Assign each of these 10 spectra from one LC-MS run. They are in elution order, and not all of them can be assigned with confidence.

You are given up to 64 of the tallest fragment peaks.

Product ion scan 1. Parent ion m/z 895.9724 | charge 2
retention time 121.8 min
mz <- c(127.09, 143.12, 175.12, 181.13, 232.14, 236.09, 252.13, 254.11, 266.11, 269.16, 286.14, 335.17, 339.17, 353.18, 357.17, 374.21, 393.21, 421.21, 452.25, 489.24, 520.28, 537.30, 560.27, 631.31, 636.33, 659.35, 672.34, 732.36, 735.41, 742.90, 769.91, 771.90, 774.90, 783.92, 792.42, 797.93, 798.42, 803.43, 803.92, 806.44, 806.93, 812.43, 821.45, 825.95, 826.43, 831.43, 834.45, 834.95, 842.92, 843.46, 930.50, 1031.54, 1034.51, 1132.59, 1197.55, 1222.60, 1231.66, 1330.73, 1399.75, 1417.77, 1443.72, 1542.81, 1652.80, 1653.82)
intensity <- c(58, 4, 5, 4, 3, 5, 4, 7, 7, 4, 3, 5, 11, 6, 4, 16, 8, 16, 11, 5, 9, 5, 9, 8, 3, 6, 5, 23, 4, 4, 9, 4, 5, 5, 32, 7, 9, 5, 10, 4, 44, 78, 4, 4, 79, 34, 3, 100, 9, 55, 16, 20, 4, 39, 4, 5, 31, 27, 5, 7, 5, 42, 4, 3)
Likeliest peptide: MK(+114.03)SVVTTVVTAADAAGR
ID confidence: speculative, 35%
Precursor neutral mass: 1789.930 Da
Explained peaks: y1 +R (175.12); y2 +G (232.14); y4 +AA (374.21); y5 +D (489.24); y7 +AA (631.31); y8 +T (732.36); y9 +V (831.43); y10 +V (930.50); y11 +T (1031.54); y12 +T (1132.59); y14 +VV (1330.73); y15 +S (1417.77); b4 (560.27); b5 +V (659.35); b11 (1231.66); y15-H2O (1399.75); y16-H2O(2+) (821.45)

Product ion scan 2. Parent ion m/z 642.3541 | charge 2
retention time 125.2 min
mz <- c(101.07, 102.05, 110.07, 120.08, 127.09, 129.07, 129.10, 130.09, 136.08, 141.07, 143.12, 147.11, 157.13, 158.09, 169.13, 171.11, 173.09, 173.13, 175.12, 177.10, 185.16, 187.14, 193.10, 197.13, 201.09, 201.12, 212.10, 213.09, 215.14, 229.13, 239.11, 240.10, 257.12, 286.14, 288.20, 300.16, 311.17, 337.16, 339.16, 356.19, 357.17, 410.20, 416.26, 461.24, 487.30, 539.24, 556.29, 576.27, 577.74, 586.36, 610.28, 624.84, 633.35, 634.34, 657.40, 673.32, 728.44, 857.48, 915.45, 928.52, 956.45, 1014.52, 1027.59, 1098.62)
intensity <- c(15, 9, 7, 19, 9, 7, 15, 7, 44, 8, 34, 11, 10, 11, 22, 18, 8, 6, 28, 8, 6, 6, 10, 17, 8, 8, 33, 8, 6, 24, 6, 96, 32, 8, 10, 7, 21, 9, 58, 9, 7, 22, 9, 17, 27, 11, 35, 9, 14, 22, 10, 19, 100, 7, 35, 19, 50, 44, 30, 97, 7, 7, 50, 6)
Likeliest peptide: unassigned
Precursor neutral mass: 1282.694 Da

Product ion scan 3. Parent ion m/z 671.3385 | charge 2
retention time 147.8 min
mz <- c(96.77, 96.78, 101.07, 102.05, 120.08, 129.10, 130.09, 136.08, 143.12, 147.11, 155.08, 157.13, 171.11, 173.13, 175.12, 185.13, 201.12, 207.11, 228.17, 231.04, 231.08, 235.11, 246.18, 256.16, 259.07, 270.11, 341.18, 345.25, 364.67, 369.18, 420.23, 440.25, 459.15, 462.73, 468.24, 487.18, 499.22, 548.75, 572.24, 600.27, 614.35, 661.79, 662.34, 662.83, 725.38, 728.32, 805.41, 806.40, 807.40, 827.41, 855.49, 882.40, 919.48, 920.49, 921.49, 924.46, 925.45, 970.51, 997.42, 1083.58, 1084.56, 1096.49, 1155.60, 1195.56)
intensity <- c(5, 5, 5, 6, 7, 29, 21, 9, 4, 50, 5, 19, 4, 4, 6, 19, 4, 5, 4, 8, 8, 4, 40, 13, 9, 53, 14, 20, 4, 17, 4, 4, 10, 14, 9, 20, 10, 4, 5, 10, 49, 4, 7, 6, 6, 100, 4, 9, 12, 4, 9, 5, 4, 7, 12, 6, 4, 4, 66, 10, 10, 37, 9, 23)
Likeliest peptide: M(+15.99)E(-18.01)LDLQPGDVVK
ID confidence: good, 90%
Molecular formula: C58H96N14O20S | Backbone bonds with an ion: 8 of 11 | Precursor neutral mass: 1340.662 Da | Residues the ladder does not order: M1-E2, L3-D4, P7-G8
Explained peaks: y1 +K (147.11); y2 +V (246.18); y3 +V (345.25); y6 +PGD (614.35); y8 +LQ (855.49); b2 +M(+15.99)E(-18.01) (259.07); b4 +LD (487.18); b5 +L (600.27); b6 +Q (728.32); b8 +PG (882.40); b9 +D (997.42); b10 +V (1096.49); b11 +V (1195.56); y1-H2O (129.10); y1-NH3 (130.09); y2-H2O (228.17); y7-NH3 (725.38); a2 (231.08); p-H2O(2+) (662.34); p-NH3(2+) (662.83); int. PG (155.08); int. PGD (270.11); int. PGDV (369.18); int. PGDVV (468.24); Q immonium (101.07)

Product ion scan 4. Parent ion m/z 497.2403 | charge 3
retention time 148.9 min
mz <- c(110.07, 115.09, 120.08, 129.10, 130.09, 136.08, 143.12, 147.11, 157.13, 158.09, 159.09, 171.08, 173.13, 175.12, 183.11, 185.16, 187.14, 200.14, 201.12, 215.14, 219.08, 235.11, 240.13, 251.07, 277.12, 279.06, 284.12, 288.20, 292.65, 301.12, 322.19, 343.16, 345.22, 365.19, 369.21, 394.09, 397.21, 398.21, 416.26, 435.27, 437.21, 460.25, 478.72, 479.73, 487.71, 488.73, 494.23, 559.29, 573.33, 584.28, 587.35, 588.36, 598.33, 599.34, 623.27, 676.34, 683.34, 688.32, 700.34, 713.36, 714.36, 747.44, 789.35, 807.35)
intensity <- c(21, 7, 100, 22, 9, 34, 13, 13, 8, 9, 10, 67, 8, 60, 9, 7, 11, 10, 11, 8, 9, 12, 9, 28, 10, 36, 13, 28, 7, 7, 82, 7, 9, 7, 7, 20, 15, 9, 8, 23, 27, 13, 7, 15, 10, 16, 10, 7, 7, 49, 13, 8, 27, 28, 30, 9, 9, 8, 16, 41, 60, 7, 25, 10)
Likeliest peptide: NLHEEPSVFN(+0.98)FR
ID confidence: firm, 99%
Molecular formula: C67H96N18O21 | Backbone bonds with an ion: 9 of 11 | Precursor neutral mass: 1488.699 Da | Residues the ladder does not order: L2-H3, P6-S7
Explained peaks: y1 +R (175.12); y2 +F (322.19); y3 +N(+0.98) (437.21); y4 +F (584.28); y4(2+) (292.65); y5 +V (683.34); y11(2+) (688.32); b3 +NLH (365.19); b4 +E (494.23); b5 +E (623.27); b7 +PS (807.35); y1-NH3 (158.09); b7-H2O (789.35); a2 (200.14); H immonium (110.07); F immonium (120.08)

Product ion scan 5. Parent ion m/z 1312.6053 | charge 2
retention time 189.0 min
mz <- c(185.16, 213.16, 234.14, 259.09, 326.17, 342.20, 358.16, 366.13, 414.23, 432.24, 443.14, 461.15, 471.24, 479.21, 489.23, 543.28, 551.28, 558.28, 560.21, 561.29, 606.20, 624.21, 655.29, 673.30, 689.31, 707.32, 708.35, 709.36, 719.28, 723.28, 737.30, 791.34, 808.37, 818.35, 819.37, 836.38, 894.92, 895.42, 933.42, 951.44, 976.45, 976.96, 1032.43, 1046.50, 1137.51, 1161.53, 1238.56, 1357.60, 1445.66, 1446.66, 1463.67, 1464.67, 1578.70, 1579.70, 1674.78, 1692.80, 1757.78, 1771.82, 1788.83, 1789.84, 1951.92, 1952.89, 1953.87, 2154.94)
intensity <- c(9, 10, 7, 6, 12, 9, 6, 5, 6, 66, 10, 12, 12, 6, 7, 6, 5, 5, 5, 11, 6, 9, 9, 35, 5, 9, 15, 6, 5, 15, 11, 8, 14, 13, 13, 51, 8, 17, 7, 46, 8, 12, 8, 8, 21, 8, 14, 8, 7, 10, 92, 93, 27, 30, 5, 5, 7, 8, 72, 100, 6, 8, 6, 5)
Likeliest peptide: IVEESDYPIDPQTWN(+0.98)QFEPTSK
ID confidence: good, 85%
Other candidates: IVEESDYPIDPQTWNQ(+0.98)FEPTSK [speculative, 15%]
The doubt is over which residue is modified.
Molecular formula: C118H170N26O42 | Backbone bonds with an ion: 16 of 21 | Precursor neutral mass: 2623.196 Da | Residues the ladder does not order: I1-V2, P11-Q12, N15-Q16, P19-T20, S21-K22
Explained peaks (best match): y2 +SK (234.14); y4 +PT (432.24); y5 +E (561.29); y6 +F (708.35); y8 +N(+0.98)Q (951.44); y9 +W (1137.51); y10 +T (1238.56); y12 +PQ (1463.67); y13 +D (1578.70); y15 +PI (1788.83); y15(2+) (894.92); y16(2+) +Y (976.45); b2 +IV (213.16); b3 +E (342.20); b4 +E (471.24); b5 +S (558.28); b6 +D (673.30); b8 +YP (933.42); b9 +I (1046.50); b10 +D (1161.53); y4-H2O (414.23); y5-H2O (543.28); y12-H2O (1445.66); y12-NH3 (1446.66); y15-NH3 (1771.82); b6-H2O (655.29); b7-H2O (818.35); a2 (185.16); int. EE (259.09); int. PID (326.17); int. VEE (358.16); int. SDY (366.13); int. EESD (461.15); int. DYPI (489.23); int. PIDPQ (551.28); y15(2+) M+1 (895.42); y16(2+) M+1 (976.96); y12 M+1 (1464.67); y13 M+1 (1579.70); y15 M+1 (1789.84)

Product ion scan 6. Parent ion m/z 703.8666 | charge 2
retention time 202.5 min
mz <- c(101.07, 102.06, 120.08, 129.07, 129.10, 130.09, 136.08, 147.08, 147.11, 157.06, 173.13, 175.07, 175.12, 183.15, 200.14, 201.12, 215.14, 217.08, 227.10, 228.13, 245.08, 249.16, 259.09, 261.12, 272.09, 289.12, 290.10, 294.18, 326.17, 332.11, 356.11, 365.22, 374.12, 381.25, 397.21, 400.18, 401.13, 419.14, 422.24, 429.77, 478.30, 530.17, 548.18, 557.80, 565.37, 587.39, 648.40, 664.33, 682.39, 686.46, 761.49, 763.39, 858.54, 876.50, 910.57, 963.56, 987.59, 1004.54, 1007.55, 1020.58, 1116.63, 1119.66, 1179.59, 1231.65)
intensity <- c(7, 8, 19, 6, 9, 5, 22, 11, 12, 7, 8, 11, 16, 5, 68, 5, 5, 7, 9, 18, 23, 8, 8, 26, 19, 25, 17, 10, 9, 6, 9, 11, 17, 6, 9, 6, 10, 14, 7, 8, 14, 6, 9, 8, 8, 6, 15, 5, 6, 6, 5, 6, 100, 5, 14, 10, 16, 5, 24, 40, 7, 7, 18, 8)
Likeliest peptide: (+57.02)-GLGDPEVFLFQK
ID confidence: speculative, 35%
Precursor neutral mass: 1405.719 Da
Explained peaks: y1 +K (147.11); y3 +FQ (422.24); y5 +FL (682.39); y8 +PEV (1007.55); y10 +GD (1179.59); b2 +(+57.02)-GL (228.13); b4 +GD (400.18); y1-H2O (129.10); y1-NH3 (130.09); a2 (200.14); int. PEV (326.17); Q immonium (101.07); E immonium (102.06); F immonium (120.08)

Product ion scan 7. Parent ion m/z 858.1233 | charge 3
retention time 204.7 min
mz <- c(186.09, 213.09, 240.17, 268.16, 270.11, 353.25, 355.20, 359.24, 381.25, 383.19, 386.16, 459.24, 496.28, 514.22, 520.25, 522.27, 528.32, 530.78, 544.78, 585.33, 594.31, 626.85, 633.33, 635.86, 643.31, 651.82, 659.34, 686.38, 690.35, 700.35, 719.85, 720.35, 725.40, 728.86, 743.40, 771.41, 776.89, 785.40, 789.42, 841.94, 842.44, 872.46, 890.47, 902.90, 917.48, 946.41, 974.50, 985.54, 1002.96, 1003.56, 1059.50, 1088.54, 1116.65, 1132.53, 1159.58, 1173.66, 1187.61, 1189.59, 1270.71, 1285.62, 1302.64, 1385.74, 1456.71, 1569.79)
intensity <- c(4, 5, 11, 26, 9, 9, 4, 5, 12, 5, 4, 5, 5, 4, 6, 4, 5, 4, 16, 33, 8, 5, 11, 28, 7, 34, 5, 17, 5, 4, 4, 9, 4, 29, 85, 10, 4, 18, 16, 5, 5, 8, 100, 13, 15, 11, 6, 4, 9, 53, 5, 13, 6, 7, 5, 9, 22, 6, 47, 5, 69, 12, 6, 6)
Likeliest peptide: LPDH(+57.02)IGVQGNVDPGLLFGTPEAIR
ID confidence: speculative, 10%
Other candidates: LPD(+57.02)HIGVQGNVDPGLLFGTPEAIR [speculative, 10%]; (+57.02)-LPDHIGVQGNVDPGLLFGTPEAIR [speculative, 10%]
The doubt is over which residue is modified.
Precursor neutral mass: 2571.348 Da
Explained peaks (best match): y3 +AIR (359.24); y5 +PE (585.33); y6 +T (686.38); y7 +G (743.40); y8 +F (890.47); y9 +L (1003.56); y11 +GL (1173.66); y12 +P (1270.71); y12(2+) (635.86); y13 +D (1385.74); b4 (520.25); b5 +I (633.33); b6 +G (690.35); b7 +V (789.42); b8 +Q (917.48); b8(2+) (459.24); b9 +G (974.50); b10 +N (1088.54); b10(2+) (544.78); b11 +V (1187.61); b11(2+) (594.31); b12 +D (1302.64); b12(2+) (651.82); b13(2+) +P (700.35); b14 +G (1456.71); b14(2+) (728.86); b15 +L (1569.79); b15(2+) (785.40); b16(2+) +L (841.94); y7-H2O (725.40); y8-H2O (872.46); y9-H2O (985.54); y12-H2O(2+) (626.85); b7-H2O (771.41); b12-NH3 (1285.62); b12-NH3(2+) (643.31); b14-H2O(2+) (719.85); b14-NH3(2+) (720.35); b15-NH3(2+) (776.89); int. QG (186.09); int. PD (213.09); int. PGL (268.16); int. DPG (270.11); int. PGLL (381.25); int. DPGL (383.19); int. GNVD (386.16); int. PGLLF (528.32); b16(2+) M+1 (842.44)

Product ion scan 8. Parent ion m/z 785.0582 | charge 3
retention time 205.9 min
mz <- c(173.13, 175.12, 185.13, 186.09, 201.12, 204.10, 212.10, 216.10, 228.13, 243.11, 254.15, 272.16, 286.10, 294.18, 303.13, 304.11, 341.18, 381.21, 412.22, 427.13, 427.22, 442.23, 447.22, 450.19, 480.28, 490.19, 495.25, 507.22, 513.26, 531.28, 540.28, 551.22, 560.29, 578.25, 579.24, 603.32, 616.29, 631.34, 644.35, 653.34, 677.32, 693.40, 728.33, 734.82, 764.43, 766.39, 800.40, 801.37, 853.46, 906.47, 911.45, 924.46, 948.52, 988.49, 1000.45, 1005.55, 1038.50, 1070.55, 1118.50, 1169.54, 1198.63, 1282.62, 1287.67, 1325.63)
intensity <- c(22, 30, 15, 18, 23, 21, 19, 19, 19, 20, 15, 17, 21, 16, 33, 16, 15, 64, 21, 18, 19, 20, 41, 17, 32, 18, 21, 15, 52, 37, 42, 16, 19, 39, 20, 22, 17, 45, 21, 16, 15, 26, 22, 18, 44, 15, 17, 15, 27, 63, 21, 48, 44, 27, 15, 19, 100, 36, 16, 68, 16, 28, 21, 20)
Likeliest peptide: TGTSLAPATAAQLMNC(+57.02)ANVVSFK via the M+1 peak
ID confidence: firm, 99%
Molecular formula: C100H166N28O33S2 | Backbone bonds with an ion: 10 of 22 | Precursor neutral mass: 2352.153 Da (M+1 peak) | Residues the ladder does not order: T1-A6, P7-Q12, N18-V19, F22-K23
Explained peaks: y2 +FK (294.18); y3 +S (381.21); y4 +V (480.28); y6 +NV (693.40); y7 +A (764.43); y8 +C(+57.02) (924.46); y9 +N (1038.50); y10 +M (1169.54); y11 +L (1282.62); y17(2+) (911.45); b6 (531.28); b12 (1070.55); b5-H2O (442.23); b6-H2O (513.26); int. SLA-H2O (254.15); int. SLA (272.16); int. PATAA (412.22); int. PATAAQ (540.28)

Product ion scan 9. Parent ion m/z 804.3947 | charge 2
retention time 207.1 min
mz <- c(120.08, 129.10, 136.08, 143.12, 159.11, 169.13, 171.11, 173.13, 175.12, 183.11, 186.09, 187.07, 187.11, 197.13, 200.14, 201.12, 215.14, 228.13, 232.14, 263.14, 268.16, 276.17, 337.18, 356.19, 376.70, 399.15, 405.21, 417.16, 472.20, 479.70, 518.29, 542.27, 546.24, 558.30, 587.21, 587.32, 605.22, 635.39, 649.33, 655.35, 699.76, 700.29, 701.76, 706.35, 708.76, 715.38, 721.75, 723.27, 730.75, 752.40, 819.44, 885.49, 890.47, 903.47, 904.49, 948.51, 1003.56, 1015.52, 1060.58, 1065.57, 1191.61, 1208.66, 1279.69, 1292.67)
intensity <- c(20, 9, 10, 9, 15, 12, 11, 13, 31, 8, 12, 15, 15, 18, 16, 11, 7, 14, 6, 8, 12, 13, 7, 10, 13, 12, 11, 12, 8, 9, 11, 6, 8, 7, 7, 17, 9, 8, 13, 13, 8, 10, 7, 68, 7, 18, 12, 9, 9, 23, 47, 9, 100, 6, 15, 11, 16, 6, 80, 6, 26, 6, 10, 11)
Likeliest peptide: AS(+27.99)ETMGIALGMIETR
ID confidence: tentative, 55%
Other candidates: (+27.99)-ASETMGIALGMIETR [speculative, 35%]
The doubt is over which residue is modified.
Precursor neutral mass: 1606.775 Da
Explained peaks (best match): y1 +R (175.12); y2 +T (276.17); y3 +E (405.21); y4 +I (518.29); y5 +M (649.33); y6 +G (706.35); y7 +L (819.44); y8 +A (890.47); y9 +I (1003.56); y10 +G (1060.58); y11 +M (1191.61); y12 +T (1292.67); b2 +AS(+27.99) (187.07); b4 +ET (417.16); b6 +MG (605.22); b4-H2O (399.15); b6-H2O (587.21); int. GI-CO (143.12); int. GI (171.11)

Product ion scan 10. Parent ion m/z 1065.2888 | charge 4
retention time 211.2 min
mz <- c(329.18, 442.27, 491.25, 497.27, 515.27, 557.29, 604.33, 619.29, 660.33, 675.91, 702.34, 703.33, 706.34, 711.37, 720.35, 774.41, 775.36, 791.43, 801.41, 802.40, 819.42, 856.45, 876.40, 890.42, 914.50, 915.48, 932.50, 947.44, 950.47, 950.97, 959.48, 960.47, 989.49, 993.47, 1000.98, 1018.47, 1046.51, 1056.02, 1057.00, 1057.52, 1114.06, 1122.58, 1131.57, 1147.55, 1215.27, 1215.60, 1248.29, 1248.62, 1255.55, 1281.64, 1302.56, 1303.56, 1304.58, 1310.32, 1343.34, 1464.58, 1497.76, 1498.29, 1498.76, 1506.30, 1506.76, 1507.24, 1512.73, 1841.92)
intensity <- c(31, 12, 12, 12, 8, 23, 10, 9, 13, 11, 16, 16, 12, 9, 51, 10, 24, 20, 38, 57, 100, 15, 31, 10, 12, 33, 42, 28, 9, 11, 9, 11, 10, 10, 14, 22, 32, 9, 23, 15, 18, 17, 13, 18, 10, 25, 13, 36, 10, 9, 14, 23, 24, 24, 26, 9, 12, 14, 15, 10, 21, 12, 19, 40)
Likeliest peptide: TQVSVVYENDKPVEIDTILISTQHTAEVTGLTDEQEVR via the M+1 peak
ID confidence: good, 85%
Molecular formula: C183H298N48O68 | Backbone bonds with an ion: 15 of 37 | Precursor neutral mass: 4257.126 Da (M+1 peak) | Residues the ladder does not order: T1-Q2, S4-V5, Y7-K11, P12-T17, S21-V28, E34-R38
Explained peaks: y5 (660.33); y6 +D (775.36); y7 +T (876.40); y8 +L (989.49); y9 +G (1046.51); y10 +T (1147.55); y18(2+) (1000.98); y19(2+) +I (1057.52); y20(2+) +L (1114.06); y27(2+) (1497.76); y32(3+) (1215.27); y33(3+) +V (1248.29); y35(3+) +SV (1310.32); y36(3+) +V (1343.34); b3 +TQV (329.18); b17(2+) (959.48); b5-H2O (497.27); b17-H2O(2+) (950.47); b17-NH3(2+) (950.97); int. VVYE (491.25); y32(3+) M+1 (1215.60); y33(3+) M+1 (1248.62)

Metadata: The peptides result from digestion with trypsin. The instrument in this experiment was Q Exactive; ions were fragmented by HCD.